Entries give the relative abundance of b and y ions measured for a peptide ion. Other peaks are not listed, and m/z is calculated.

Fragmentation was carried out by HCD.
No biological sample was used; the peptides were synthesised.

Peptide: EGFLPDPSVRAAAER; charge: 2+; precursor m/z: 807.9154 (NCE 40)
175.119 21 y1
187.071 14 b2
304.162 1 y2
334.140 11 b3
375.199 1 y3
386.725 2 y7²⁺
430.241 1 y8²⁺
446.236 2 y4
447.224 1 b4
478.767 100 y9²⁺
517.273 7 y5
584.807 2 y11²⁺
585.301 1 b11²⁺
641.349 1 y12²⁺
656.338 3 b13²⁺
673.374 1 y6
714.883 1 y13²⁺
743.394 1 y14²⁺
772.442 1 y7
859.474 1 y8
956.527 4 y9
1071.554 1 y10
1168.607 1 y11
1169.595 1 b11
1440.712 1 b14

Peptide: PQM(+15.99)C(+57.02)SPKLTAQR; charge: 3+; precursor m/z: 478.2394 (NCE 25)
175.119 11 y1
226.119 34 b2
294.677 8 y5²⁺
373.154 8 b3
374.215 15 y3
407.251 17 y7²⁺
423.186 8 b7²⁺
475.262 63 y4
479.728 22 b8²⁺
530.252 4 b9²⁺
530.782 14 y9²⁺
533.185 3 b4
565.770 2 b10²⁺
588.346 61 y5
604.300 100 y10²⁺
620.217 26 b5
629.800 2 b11²⁺
668.329 88 y11²⁺
716.441 6 y6
717.269 5 b6
813.494 6 y7
845.364 6 b7
900.526 3 y8

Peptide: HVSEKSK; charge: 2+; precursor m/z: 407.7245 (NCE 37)
147.113 61 y1
234.145 50 y2
237.135 100 b2
324.167 10 b3
334.672 4 b6²⁺
362.240 26 y3
453.209 10 b4
491.282 5 y4
578.314 41 y5
581.304 5 b5
668.336 1 b6
677.383 22 y6

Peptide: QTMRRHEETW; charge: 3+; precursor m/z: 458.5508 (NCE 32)
205.097 52 y1
230.114 2 b2
306.145 17 y2
337.182 4 b5²⁺
405.711 10 b6²⁺
470.233 28 b7²⁺
534.754 100 b8²⁺
572.769 9 y8²⁺
585.278 53 b9²⁺
623.293 26 y9²⁺
673.356 5 b5

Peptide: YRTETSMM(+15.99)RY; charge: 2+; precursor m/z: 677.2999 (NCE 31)
182.081 6 y1
320.172 10 b2
338.182 4 y2
421.219 3 b3
485.218 1 y3
550.262 10 b4
595.768 100 y9²⁺
651.310 5 b5
703.290 4 y5
738.342 6 b6
804.338 6 y6
869.382 14 b7
933.380 3 y7
1016.418 6 b8
1034.428 10 y8

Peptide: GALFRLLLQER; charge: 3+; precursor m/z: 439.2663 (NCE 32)
129.066 9 b2
175.119 19 y1
242.150 3 b3
273.156 2 y4²⁺
273.163 2 b5²⁺
304.162 5 y2
329.698 1 y5²⁺
329.705 1 b6²⁺
432.220 21 y3
464.290 9 y7²⁺
537.825 86 y8²⁺
545.304 31 y4
594.367 100 y9²⁺
629.885 2 y10²⁺
658.388 13 y5
658.404 13 b6
771.472 14 y6
771.488 14 b7
884.572 2 b8

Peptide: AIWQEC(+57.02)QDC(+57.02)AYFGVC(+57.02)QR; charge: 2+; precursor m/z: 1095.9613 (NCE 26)
303.178 8 y2
371.208 7 b3
463.208 80 y3
499.266 9 b4
562.277 9 y4
619.298 88 y5
628.309 14 b5
766.366 100 y6
788.340 9 b6
910.861 12 y14²⁺
929.430 57 y7
1000.467 28 y8
1003.901 69 y15²⁺
1160.498 41 y9
1262.493 9 b10
1275.525 38 y10
1403.583 20 y11
1425.556 8 b11
1563.614 47 y12
1692.656 45 y13